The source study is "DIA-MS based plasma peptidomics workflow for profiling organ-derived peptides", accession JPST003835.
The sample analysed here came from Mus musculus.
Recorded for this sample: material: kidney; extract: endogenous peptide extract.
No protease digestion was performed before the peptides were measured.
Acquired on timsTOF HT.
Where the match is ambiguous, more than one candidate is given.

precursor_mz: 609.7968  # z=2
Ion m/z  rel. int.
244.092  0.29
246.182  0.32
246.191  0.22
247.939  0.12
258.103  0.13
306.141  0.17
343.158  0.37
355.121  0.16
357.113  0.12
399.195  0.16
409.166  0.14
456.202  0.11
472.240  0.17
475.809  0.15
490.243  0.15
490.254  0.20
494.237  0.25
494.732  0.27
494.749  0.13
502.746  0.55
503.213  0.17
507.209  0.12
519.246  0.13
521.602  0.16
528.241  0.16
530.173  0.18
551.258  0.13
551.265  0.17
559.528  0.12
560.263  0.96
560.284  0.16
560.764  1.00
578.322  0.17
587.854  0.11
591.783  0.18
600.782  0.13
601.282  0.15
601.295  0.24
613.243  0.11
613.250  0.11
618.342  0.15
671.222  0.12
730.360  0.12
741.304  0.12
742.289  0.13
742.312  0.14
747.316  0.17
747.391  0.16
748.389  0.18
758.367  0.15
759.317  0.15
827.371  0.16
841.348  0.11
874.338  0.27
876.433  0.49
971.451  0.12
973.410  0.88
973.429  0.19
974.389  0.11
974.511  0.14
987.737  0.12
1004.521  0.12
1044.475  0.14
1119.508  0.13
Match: VDQEEKEDVK (99%)
Modifications: none
Formula: C50H83N13O22
Monoisotopic mass: 1217.5776 Da
Precursor mass error: +1.2 ppm
Share of listed intensity explained: 47%
Cleavages seen: 7 of 9
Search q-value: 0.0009
Source protein: ATP synthase peripheral stalk subunit d, mitochondrial (Atp5pd, Q9DCX2)
Organism: Mus musculus
What each peak is: 246.182 = y2+, 490.254 = y4+, 618.342 = y5+, 747.391 = y6+, 876.433 = y7+, 502.746 = y8++, 1119.508 = y9+, 560.263 = y9++, 343.158 = b3+, 973.410 = b8+, 472.240 = y4-H2O+, 730.360 = y6-NH3+, 494.237 = y8-NH3++, 551.258 = y9-H2O++, 841.348 = b7-NH3+, 600.782 = precursor-H2O++, 601.282 = precursor-NH3++, 560.764 = y9++ 13C